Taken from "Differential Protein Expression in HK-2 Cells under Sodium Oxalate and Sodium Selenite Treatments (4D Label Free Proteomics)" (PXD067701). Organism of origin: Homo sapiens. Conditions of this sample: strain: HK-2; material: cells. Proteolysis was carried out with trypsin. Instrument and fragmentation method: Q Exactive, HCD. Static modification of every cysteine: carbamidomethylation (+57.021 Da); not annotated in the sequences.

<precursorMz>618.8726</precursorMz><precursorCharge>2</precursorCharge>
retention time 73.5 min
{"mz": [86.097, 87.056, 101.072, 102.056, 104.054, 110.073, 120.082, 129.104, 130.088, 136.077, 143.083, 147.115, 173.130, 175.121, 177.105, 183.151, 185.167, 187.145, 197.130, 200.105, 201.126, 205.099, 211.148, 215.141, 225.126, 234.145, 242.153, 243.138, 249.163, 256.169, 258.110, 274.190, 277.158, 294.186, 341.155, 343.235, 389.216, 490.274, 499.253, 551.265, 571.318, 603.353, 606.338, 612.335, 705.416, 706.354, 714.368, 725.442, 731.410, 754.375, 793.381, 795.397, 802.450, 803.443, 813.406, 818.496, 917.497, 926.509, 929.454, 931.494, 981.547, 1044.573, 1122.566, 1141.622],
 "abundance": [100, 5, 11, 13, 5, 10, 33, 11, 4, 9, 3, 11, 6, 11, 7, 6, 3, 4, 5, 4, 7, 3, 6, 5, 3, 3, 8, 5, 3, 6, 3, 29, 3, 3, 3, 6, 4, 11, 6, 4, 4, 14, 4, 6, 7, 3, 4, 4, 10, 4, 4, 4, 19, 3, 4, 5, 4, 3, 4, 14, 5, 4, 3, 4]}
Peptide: AAIYLVTSLASK
Estimated confidence: 85%
Could also be: anything else [15%]
PTMs: none
Formula: C57H97N13O17
Mass error: +14.6 ppm
Matched intensity: 32%
Precursor neutral mass: 1235.731 Da
Cleavage: one end was not made by the enzyme
Residues whose order the peaks leave open: T7-A10
Matched peaks:
- 86.097: immonium L/I
- 129.104: y1-18
- 130.088: y1-17
- 136.077: immonium Y
- 143.083: b2
- 147.115: y1
- 234.145: y2
- 256.169: b3
- 606.338: y6
- 705.416: y7
- 818.496: y8
- 981.547: y9